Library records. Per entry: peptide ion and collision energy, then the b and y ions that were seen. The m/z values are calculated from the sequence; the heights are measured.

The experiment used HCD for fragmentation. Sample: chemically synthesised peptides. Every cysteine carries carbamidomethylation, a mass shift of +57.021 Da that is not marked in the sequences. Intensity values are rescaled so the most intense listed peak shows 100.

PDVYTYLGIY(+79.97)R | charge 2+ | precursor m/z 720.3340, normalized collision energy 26
175.119 = 6.00 y1; 213.087 = 79.00 b2; 312.155 = 89.99 b3; 418.149 = 16.00 y2; 475.219 = 29.00 b4; 531.233 = 10.00 y3; 564.760 = 1.00 y8^2; 576.266 = 16.00 b5; 588.254 = 100.00 y4; 701.338 = 64.99 y5
739.330 = 18.99 b6; 852.414 = 17.00 b7; 864.402 = 72.02 y6; 909.435 = 4.00 b8; 965.449 = 100.00 y7; 1022.519 = 4.00 b9; 1128.513 = 85.01 y8; 1227.581 = 34.01 y9; 1342.608 = 16.00 y10

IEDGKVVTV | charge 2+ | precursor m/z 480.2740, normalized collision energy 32
118.086 = 49.19 y1; 219.134 = 92.04 y2; 243.134 = 100.00 b2; 318.202 = 3.17 y3; 358.161 = 11.11 b3; 415.182 = 4.76 b4; 417.271 = 1.59 y4; 543.277 = 15.87 b5; 545.366 = 7.93 y5; 602.387 = 26.98 y6
642.346 = 38.09 b6; 717.414 = 88.87 y7; 741.414 = 28.56 b7; 842.462 = 11.11 b8; 846.457 = 61.91 y8

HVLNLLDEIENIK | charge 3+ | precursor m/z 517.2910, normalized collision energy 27
147.113 = 3.00 y1; 237.135 = 6.00 b2; 260.197 = 2.00 y2; 289.176 = 3.00 b5^2; 308.687 = 1.00 y5^2; 345.719 = 3.00 b6^2; 350.219 = 2.00 b3; 374.240 = 6.00 y3; 403.232 = 2.00 b7^2; 430.722 = 2.00 y7^2
464.262 = 32.01 b4; 503.282 = 18.99 y4; 577.346 = 100.00 b5; 616.366 = 20.00 y5; 690.430 = 8.00 b6; 745.409 = 16.00 y6; 805.457 = 7.00 b7; 860.436 = 81.01 y7; 934.499 = 8.00 b8; 973.520 = 4.00 y8

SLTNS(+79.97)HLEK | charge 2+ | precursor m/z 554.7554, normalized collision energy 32
147.113 = 66.99 y1; 201.123 = 95.02 b2; 276.155 = 26.00 y2; 302.171 = 11.00 b3; 389.239 = 18.01 y3; 454.697 = 47.00 y7^2; 511.239 = 8.00 y8^2; 526.298 = 34.01 y4; 693.297 = 18.99 y5; 807.340 = 18.99 y6
833.355 = 7.00 b7; 908.387 = 100.00 y7; 962.398 = 8.00 b8

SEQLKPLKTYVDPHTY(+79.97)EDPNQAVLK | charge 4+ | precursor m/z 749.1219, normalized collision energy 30
147.113 = 5.00 y1; 217.082 = 13.00 b2; 260.197 = 9.00 y2; 345.140 = 17.00 b3; 359.265 = 3.00 y3; 385.232 = 2.00 y7^2; 430.302 = 3.00 y4; 458.225 = 8.00 b4; 513.303 = 5.00 b9^2; 586.320 = 3.00 b5
594.835 = 2.00 b10^2; 672.404 = 1.00 y6; 679.305 = 3.00 y11^2; 683.372 = 1.00 b6; 701.882 = 45.00 b12^2; 733.344 = 1.00 y18^3; 742.344 = 5.00 b18^3; 747.835 = 7.00 y12^2; 769.457 = 18.01 y7; 796.361 = 100.00 y13^2
803.389 = 3.00 y20^3; 812.709 = 2.00 b20^3; 818.938 = 2.00 b14^2; 846.088 = 2.00 y21^3; 853.875 = 3.00 y14^2; 855.395 = 2.00 b21^3; 883.782 = 2.00 y22^3; 884.484 = 4.00 y8; 903.409 = 6.00 y15^2; 924.551 = 4.00 b8
926.469 = 3.00 y23^3; 984.941 = 6.00 y16^2; 1013.526 = 2.00 y9; 1035.464 = 8.00 y17^2; 1113.012 = 2.00 b18^2; 1256.556 = 2.00 y10; 1357.604 = 4.00 y11

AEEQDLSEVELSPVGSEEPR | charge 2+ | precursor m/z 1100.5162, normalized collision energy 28
201.087 = 10.00 b2; 272.172 = 37.99 y2; 330.130 = 10.00 b3; 401.214 = 10.00 y3; 458.188 = 5.00 b4; 530.257 = 7.00 y4; 573.215 = 20.00 b5; 617.289 = 8.00 y5; 674.310 = 29.00 y6; 686.299 = 18.99 b6
870.432 = 100.00 y8; 902.374 = 10.00 b8; 957.464 = 85.01 y9; 1001.442 = 20.00 b9; 1070.548 = 48.00 y10; 1130.485 = 8.00 b10; 1199.590 = 58.98 y11; 1243.569 = 6.00 b11; 1298.659 = 26.00 y12; 1427.701 = 17.00 y13
1514.733 = 28.00 y14

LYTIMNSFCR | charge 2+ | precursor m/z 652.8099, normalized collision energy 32
175.119 = 13.00 y1; 277.155 = 32.01 b2; 335.150 = 5.00 y2; 378.202 = 27.00 b3; 407.670 = 1.00 y6^2; 464.212 = 1.00 y7^2; 482.218 = 7.00 y3; 569.250 = 17.00 y4; 683.293 = 45.00 y5; 814.333 = 100.00 y6
927.418 = 37.99 y7; 1028.465 = 81.98 y8; 1191.529 = 10.00 y9

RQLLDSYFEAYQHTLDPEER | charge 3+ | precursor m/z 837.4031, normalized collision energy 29
175.119 = 10.00 y1; 304.162 = 22.00 y2; 398.251 = 1.00 b3; 438.732 = 1.00 b7^2; 498.741 = 15.00 y8^2; 511.335 = 3.00 b4; 512.267 = 4.00 b8^2; 530.257 = 100.00 y4; 576.788 = 9.00 b9^2; 612.306 = 6.00 b10^2
626.362 = 12.00 b5; 644.302 = 4.00 y10^2; 645.284 = 8.00 y5; 679.820 = 7.00 y11^2; 693.838 = 1.00 b11^2; 713.394 = 4.00 b6; 744.342 = 2.00 y12^2; 758.368 = 15.00 y6; 817.876 = 3.00 y13^2; 826.397 = 14.00 b13^2
859.416 = 28.00 y7; 876.457 = 15.00 b7; 876.921 = 10.00 b14^2; 933.463 = 4.00 b15^2; 942.924 = 3.00 y15^2; 990.976 = 50.98 b16^2; 996.474 = 25.00 y8; 1023.526 = 8.00 b8; 1104.024 = 5.00 b18^2; 1124.533 = 9.00 y9
1152.568 = 13.00 b9; 1168.545 = 2.00 b19^2; 1177.550 = 2.00 y19^2; 1223.605 = 16.00 b10; 1287.596 = 4.00 y10; 1358.634 = 4.00 y11; 1386.669 = 9.00 b11; 1514.727 = 13.00 b12

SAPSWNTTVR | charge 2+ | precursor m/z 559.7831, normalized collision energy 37
159.076 = 13.00 b2; 175.119 = 17.00 y1; 274.187 = 4.00 y2; 375.235 = 9.00 y3; 476.283 = 20.00 y4; 480.749 = 26.00 y8^2; 590.326 = 50.00 y5; 776.405 = 66.99 y6; 863.437 = 100.00 y7; 960.490 = 32.01 y8

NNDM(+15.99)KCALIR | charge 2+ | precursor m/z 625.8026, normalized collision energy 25
175.119 = 62.01 y1; 229.093 = 29.00 b2; 288.203 = 30.00 y2; 344.120 = 27.00 b3; 380.729 = 3.00 y6^2; 401.287 = 18.99 y3; 454.246 = 54.00 y7^2; 472.324 = 31.01 y4; 491.155 = 18.01 b4; 511.760 = 46.00 y8^2
568.781 = 71.00 y9^2; 619.250 = 9.00 b5; 632.355 = 100.00 y5; 760.450 = 34.01 y6; 779.281 = 5.00 b6; 850.318 = 5.00 b7; 907.485 = 32.01 y7; 963.402 = 7.00 b8; 1022.512 = 30.00 y8; 1076.486 = 15.00 b9

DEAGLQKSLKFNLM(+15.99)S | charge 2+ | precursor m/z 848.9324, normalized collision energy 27
245.077 = 75.00 b2; 253.085 = 75.00 y2; 316.114 = 50.00 b3; 366.169 = 50.00 y3; 373.135 = 75.00 b4; 486.219 = 50.00 b5; 627.281 = 25.00 y5; 691.379 = 50.00 y12^2; 722.893 = 50.00 b13^2; 726.898 = 100.00 y13^2
755.376 = 50.00 y6; 791.419 = 50.00 y14^2; 796.411 = 75.00 b14^2; 829.405 = 25.00 b8; 942.489 = 50.00 b9; 955.492 = 75.00 y8; 1070.584 = 50.00 b10; 1083.587 = 50.00 y9

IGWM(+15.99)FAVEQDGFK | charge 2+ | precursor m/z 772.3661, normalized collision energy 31
147.113 = 18.01 y1; 171.113 = 5.00 b2; 294.181 = 6.00 y2; 351.203 = 27.00 y3; 357.192 = 32.01 b3; 447.222 = 2.00 y8^2; 466.230 = 16.00 y4; 504.228 = 31.01 b4; 594.288 = 31.01 y5; 651.296 = 9.00 b5
687.313 = 18.01 y11^2; 715.824 = 2.00 y12^2; 722.333 = 7.00 b6; 723.331 = 52.98 y6; 821.401 = 5.00 b7; 822.399 = 58.98 y7; 893.436 = 81.98 y8; 1040.505 = 100.00 y9; 1187.540 = 31.01 y10; 1430.641 = 11.00 y12